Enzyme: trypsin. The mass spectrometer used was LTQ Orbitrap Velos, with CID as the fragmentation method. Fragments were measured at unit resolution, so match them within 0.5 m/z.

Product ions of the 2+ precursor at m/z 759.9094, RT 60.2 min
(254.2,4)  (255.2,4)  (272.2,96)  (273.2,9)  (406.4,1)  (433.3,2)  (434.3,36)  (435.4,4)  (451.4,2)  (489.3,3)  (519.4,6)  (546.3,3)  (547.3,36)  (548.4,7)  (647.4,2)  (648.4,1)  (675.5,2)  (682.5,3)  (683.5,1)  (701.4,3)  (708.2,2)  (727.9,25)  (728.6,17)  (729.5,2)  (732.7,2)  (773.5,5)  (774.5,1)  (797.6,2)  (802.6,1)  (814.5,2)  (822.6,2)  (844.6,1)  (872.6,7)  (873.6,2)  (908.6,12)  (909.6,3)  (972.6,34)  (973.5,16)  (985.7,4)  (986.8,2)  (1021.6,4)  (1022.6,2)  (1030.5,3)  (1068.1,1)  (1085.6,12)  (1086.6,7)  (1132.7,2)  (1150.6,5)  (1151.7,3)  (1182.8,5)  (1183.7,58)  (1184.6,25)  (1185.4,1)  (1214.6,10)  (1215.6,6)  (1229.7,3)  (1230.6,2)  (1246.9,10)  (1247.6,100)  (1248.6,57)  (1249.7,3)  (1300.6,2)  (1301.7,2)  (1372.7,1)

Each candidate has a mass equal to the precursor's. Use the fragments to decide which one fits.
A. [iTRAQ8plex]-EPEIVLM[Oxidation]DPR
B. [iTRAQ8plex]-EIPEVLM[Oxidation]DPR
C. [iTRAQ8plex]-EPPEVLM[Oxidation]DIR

Option: B; peptide: [iTRAQ8plex]-EIPEVLM[Oxidation]DPR.

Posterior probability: 99%
Peak annotations: y2-18 = 254.2; y2 = 272.2; b1 = 434.3; b1+i = 435.4; a2 = 519.4; b2 = 547.3; b2+i = 548.4; y6-18 = 728.6; b4 = 773.5; b4+i = 774.5; b5 = 872.6; b5+i = 873.6; y8 = 972.6; y8+i = 973.5; b6 = 985.7; b6+i = 986.8; y9 = 1085.6; y9+i = 1086.6; b7 = 1132.7; b8-18 = 1229.7; b8-18+i = 1230.6; b8 = 1247.6; b8+i = 1248.6